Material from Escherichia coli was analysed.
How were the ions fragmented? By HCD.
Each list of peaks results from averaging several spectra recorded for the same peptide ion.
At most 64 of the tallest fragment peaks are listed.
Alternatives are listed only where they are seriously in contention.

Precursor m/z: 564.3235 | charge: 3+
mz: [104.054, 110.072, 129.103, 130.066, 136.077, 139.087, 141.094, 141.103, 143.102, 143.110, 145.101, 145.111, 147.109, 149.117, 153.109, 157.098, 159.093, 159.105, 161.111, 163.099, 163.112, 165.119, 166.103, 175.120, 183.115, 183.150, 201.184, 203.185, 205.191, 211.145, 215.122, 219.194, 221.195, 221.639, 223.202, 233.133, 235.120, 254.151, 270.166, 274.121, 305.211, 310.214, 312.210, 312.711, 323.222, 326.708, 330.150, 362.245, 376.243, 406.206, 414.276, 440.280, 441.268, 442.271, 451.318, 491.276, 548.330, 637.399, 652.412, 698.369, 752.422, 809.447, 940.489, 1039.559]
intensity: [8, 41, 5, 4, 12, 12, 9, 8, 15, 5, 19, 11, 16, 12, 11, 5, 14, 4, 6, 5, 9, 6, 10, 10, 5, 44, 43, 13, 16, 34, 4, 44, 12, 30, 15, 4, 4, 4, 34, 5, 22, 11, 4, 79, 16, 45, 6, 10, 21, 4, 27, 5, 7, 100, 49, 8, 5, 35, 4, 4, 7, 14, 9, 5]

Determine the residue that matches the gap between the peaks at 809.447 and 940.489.
Measured gap 131.042 versus residue mass 131.040: a match to methionine (M).

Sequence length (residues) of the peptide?
Number of residues: 9.

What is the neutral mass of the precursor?
In daltons, 1689.949, from (m/z − 1.00728) × 3.

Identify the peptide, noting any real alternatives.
{"(itraq8)-HPLVMGN(deam)WK(itraq8)": 0.99}

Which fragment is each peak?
{"104.054": "imm. M", "110.072": "imm. H", "159.093": "imm. W", "183.150": "int(PL-CO)", "211.145": "int(PL)", "221.639": "b(1)²⁺", "270.166": "b(2)²⁺", "305.211": "whole tag", "310.214": "int(PLV)", "326.708": "b(3)²⁺", "376.243": "b(4)²⁺", "414.276": "a(1)", "442.271": "b(1)", "451.318": "y(1)", "637.399": "y(2)", "652.412": "b(3)", "752.422": "y(3)", "809.447": "y(4)", "940.489": "y(5)", "1039.559": "y(6)"}

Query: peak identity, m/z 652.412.
The ion at m/z 652.412 is b(3), corresponding to the first 3 residues (HPL), charge 1+.

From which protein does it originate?
Triosephosphate isomerase (tpiA, P0A858), residues 3 to 11.

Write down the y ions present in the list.
y1, y2, y3, y4, y5 and y6.

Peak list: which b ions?
b1, b2, b3 and b4.